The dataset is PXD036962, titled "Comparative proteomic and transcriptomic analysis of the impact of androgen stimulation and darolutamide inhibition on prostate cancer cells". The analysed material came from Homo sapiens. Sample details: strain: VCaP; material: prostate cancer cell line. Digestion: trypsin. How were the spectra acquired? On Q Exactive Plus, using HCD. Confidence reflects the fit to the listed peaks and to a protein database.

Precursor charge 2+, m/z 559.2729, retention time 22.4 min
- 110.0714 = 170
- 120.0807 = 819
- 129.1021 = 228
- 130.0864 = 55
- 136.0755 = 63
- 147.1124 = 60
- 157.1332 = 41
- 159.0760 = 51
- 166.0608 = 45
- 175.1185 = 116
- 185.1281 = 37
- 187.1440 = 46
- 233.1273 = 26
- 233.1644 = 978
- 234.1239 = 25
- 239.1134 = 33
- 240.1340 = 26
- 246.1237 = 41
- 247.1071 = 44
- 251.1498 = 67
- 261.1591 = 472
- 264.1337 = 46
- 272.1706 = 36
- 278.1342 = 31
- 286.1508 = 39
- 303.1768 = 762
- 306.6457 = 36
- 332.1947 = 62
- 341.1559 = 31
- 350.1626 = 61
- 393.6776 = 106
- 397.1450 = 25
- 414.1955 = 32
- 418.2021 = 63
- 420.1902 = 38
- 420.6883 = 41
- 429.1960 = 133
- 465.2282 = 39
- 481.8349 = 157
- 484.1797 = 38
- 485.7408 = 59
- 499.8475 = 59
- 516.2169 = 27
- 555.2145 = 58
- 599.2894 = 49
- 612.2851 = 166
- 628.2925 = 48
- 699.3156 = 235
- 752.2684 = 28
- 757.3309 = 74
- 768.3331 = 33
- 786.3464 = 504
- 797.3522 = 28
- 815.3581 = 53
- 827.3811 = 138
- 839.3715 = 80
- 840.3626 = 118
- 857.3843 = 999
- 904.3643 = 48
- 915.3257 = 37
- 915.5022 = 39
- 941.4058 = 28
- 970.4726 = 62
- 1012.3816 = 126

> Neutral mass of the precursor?
Mass (neutral) 1116.531 Da, computed as (m/z − 1.00728) × 2.

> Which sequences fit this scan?
FLASSGHDQR
Certainty: 99%
Also possible: -

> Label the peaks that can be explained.
110.0714 -> H immonium, 120.0807 -> F immonium, 157.1332 -> int. LA-CO, 159.0760 -> int. AS, 175.1185 -> y1, 185.1281 -> int. LA, 233.1644 -> a2, 261.1591 -> b2, 286.1508 -> y2-NH3, 303.1768 -> y2, 306.6457 -> y5(2+), 332.1947 -> b3, 341.1559 -> y6-H2O(2+), 350.1626 -> y6(2+), 393.6776 -> y7(2+), 397.1450 -> int. SGHD, 418.2021 -> y3, 420.1902 -> y8-H2O(2+), 420.6883 -> y8-H2O(2+)+i, 429.1960 -> y8(2+), 485.7408 -> y9(2+), 612.2851 -> y5, 699.3156 -> y6, 768.3331 -> y7-H2O, 786.3464 -> y7, 797.3522 -> b8-H2O, 839.3715 -> y8-H2O, 840.3626 -> y8-NH3, 857.3843 -> y8, 970.4726 -> y9

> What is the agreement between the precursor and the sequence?
m/z (calc) = 559.2729; error = 0.0 ppm.